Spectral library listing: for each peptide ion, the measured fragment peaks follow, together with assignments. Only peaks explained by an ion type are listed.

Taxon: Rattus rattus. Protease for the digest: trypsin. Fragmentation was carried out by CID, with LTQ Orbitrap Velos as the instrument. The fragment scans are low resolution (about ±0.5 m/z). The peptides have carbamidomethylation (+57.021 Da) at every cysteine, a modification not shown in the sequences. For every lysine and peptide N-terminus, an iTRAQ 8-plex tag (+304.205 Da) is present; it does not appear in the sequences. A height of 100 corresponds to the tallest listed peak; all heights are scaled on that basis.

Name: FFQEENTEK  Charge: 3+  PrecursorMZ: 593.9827
341.44 5 "y3^2+"
389.51 34 "y4-18^2+"
428.88 13 "b4^2+"
451.42 100 "y1"
493.36 7 "b5^2+"
562.39 30 "y2-18"
599.41 25 "b2"
600.75 26 "b7^2+"
656.51 48 "b8-18^2+"
665.54 11 "b8^2+"
681.48 17 "y3"
682.47 5 "y3 isotope"
727.52 36 "b3"
728.51 8 "b3 isotope"
777.55 25 "y4-18"
778.54 13 "y4-18 isotope"
795.53 14 "y4"
856.55 32 "b4"
857.56 10 "b4 isotope"
907.55 6 "y5-17"
985.55 30 "b5"
986.56 10 "b5 isotope"
1099.58 14 "b6"
1100.54 8 "b6 isotope"
Match confidence: very strong

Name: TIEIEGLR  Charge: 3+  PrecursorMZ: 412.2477
175.10 10 "y1"
288.36 5 "y2"
294.27 39 "y5^2+"
324.80 24 "b3^2+"
345.31 100 "y3"
358.84 14 "y6^2+"
372.24 8 "b4-18^2+"
381.29 34 "b4^2+"
436.89 8 "b5-18^2+"
445.80 51 "b5^2+"
474.29 83 "y4 or b6^2+"
501.30 4 "b2-18"
519.30 43 "b2"
520.40 2 "b2 isotope"
587.33 50 "y5"
588.39 4 "y5 isotope"
648.39 66 "b3"
649.39 4 "b3 isotope"
716.44 16 "y6"
717.46 3 "y6 isotope"
761.48 8 "b4"
Match confidence: very strong

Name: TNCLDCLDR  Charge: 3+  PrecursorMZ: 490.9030
175.20 4 "y1"
290.31 10 "y2"
339.99 12 "y5^2+"
340.98 35 "b3^2+"
396.54 9 "y6^2+"
397.55 18 "b4^2+"
403.39 13 "y3"
406.47 14 "b1"
455.03 16 "b5^2+"
520.36 11 "b2"
533.45 11 "y8^2+"
563.34 27 "y4"
564.33 7 "y4 isotope"
660.38 6 "y5-18"
678.40 100 "y5"
679.37 29 "y5 isotope"
680.39 38 "b3"
681.36 8 "b3 isotope"
791.45 17 "y6"
792.44 6 "y6 isotope"
793.49 7 "b4"
Match confidence: very strong